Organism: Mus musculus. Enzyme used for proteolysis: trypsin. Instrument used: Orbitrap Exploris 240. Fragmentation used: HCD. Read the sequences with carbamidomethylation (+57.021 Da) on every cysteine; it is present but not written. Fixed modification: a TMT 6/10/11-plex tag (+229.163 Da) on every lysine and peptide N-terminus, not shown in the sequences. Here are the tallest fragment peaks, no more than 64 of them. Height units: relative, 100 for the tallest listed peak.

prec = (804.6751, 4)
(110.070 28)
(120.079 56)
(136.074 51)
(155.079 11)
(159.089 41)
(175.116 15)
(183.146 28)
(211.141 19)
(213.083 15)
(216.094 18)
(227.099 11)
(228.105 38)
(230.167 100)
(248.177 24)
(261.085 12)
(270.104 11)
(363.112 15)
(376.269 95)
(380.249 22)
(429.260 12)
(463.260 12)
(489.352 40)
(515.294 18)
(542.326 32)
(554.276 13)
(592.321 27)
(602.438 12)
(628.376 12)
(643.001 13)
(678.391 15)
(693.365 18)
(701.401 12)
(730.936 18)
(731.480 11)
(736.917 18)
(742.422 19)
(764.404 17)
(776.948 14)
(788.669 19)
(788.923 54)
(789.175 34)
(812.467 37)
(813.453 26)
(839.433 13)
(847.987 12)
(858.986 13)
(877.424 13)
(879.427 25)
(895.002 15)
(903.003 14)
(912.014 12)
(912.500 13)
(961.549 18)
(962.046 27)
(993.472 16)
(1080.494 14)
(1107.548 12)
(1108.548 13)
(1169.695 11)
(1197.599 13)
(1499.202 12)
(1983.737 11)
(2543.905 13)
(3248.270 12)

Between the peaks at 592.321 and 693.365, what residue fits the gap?
The gap amounts to 101.044; the matching residue is threonine (T) at residue mass 101.048.

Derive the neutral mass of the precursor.
By the relation M = (m/z − 1.00728) × 4, M is 3214.671 Da.

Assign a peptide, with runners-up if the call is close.
QAYTANNSSQVQAAMKGFEEIIK [confident, 99%]

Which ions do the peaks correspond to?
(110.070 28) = ?
(120.079 56) = imm F
(136.074 51) = imm Y
(155.079 11) = ?
(159.089 41) = ?
(175.116 15) = ?
(183.146 28) = ?
(211.141 19) = ?
(213.083 15) = ?
(216.094 18) = ?
(227.099 11) = ?
(228.105 38) = ?
(230.167 100) = intact tag
(248.177 24) = ?
(261.085 12) = ?
(270.104 11) = ?
(363.112 15) = ?
(376.269 95) = y1
(380.249 22) = ?
(429.260 12) = b2
(463.260 12) = ?
(489.352 40) = y2
(515.294 18) = ?
(542.326 32) = ?
(554.276 13) = ?
(592.321 27) = b3
(602.438 12) = y3
(628.376 12) = ?
(643.001 13) = ?
(678.391 15) = ?
(693.365 18) = b4
(701.401 12) = ?
(730.936 18) = ?
(731.480 11) = y4
(736.917 18) = ?
(742.422 19) = ?
(764.404 17) = b5
(776.948 14) = y9 2+
(788.669 19) = ?
(788.923 54) = ?
(789.175 34) = ?
(812.467 37) = y10 2+
(813.453 26) = ?
(839.433 13) = ?
(847.987 12) = y11 2+
(858.986 13) = ?
(877.424 13) = ?
(879.427 25) = ?
(895.002 15) = ?
(903.003 14) = y12-H2O 2+
(912.014 12) = y12 2+
(912.500 13) = ?
(961.549 18) = y13 2+
(962.046 27) = y13 2+ 13C
(993.472 16) = ?
(1080.494 14) = ?
(1107.548 12) = ?
(1108.548 13) = ?
(1169.695 11) = ?
(1197.599 13) = ?
(1499.202 12) = ?
(1983.737 11) = ?
(2543.905 13) = ?
(3248.270 12) = ?

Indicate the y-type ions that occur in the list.
y1, y2, y3, y4, y9, y10, y11, y12 and y13.

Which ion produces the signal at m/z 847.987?
m/z 847.987 represents y11 2+, namely the last 11 residues (AAMKGFEEIIK), charge 2+.